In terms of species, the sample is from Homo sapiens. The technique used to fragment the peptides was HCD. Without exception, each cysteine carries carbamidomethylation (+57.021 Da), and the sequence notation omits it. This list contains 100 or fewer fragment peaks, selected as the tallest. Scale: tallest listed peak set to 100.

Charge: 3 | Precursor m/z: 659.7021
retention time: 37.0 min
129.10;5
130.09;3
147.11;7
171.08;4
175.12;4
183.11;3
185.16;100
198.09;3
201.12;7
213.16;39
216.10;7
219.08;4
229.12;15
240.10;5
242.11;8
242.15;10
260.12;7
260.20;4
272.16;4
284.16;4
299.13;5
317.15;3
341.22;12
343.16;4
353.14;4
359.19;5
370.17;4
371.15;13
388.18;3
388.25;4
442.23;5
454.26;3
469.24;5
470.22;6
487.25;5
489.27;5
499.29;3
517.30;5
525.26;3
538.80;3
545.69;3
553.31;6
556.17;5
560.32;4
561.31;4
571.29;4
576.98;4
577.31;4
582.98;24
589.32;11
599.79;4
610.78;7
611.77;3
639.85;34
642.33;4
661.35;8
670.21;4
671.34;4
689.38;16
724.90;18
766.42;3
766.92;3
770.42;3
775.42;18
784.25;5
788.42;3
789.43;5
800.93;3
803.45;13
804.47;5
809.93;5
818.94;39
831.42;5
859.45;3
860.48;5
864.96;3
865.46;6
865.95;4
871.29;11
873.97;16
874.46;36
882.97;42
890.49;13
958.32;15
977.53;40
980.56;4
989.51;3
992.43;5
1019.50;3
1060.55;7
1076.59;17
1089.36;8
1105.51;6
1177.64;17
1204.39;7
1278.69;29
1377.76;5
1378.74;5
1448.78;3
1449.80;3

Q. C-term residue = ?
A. K (lysine).

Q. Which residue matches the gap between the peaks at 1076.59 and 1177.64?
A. It works out to 101.05, which fits threonine (T) (residue mass 101.05).

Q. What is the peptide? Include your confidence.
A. VIQSTAVTTVSSGTKEQIK
Est. probability: 99%

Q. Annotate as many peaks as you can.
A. 129.10 (y1-H2O), 130.09 (y1-NH3), 147.11 (y1), 183.11 (internal-VT-H2O), 185.16 (a2), 198.09 (internal-QS-H2O), 201.12 (internal-VT), 213.16 (b2), 216.10 (internal-QS), 242.11 (internal-STA-H2O), 242.15 (internal-IQ), 260.12 (internal-STA), 260.20 (y2), 272.16 (internal-TAV), 299.13 (internal-QST-H2O), 317.15 (internal-QST), 341.22 (b3), 359.19 (internal-TKE), 388.18 (internal-QSTA), 388.25 (y3), 487.25 (internal-TKEQ), 499.29 (y4-H2O), 517.30 (y4), 538.80 (y10++), 589.32 (y11++), 639.85 (y12++), 689.38 (y13++), 724.90 (y14++), 766.42 (y15-H2O++), 766.92 (y15-NH3++), 775.42 (y15++), 809.93 (y16-H2O++), 818.94 (y16++), 859.45 (b17++), 873.97 (y17-H2O++), 874.46 (y17-NH3++), 882.97 (y17++), 890.49 (y8), 977.53 (y9), 1076.59 (y10), 1177.64 (y11), 1278.69 (y12), 1377.76 (y13)

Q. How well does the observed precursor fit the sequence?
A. theoretical_mz=659.7003; error=+2.8 ppm.

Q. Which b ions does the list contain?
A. b2, b3 and b17.

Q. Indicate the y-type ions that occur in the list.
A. y1, y2, y3, y4, y8, y9, y10, y11, y12, y13, y14, y15, y16 and y17.

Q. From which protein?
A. Aminoacyl tRNA synthase complex-interacting multifunctional protein 1 (AIMP1, Q12904), residues 96 to 114.